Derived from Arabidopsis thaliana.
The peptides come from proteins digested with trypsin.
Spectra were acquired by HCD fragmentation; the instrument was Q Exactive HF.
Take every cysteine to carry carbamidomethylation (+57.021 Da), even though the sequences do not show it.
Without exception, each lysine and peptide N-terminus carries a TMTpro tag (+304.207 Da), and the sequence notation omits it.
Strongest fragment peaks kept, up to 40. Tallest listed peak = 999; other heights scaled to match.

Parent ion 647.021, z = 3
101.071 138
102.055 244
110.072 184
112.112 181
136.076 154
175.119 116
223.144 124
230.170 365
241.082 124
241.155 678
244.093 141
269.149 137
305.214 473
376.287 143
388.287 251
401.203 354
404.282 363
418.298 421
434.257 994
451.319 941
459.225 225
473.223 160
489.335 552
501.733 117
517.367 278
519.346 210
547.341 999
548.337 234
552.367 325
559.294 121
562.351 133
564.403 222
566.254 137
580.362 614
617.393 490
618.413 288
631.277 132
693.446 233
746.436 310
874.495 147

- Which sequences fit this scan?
  LAQEQNEEIEK (prob. 0.90)

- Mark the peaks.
  * 101.071 = Imm-Q
* 102.055 = Imm-E
* 305.214 = whole tag
* 418.298 = b1
* 451.319 = y1
* 489.335 = b2
* 562.351 = y2-H2O
* 580.362 = y2
* 617.393 = b3
* 693.446 = y3
* 746.436 = b4
* 874.495 = b5

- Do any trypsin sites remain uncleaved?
  No, none.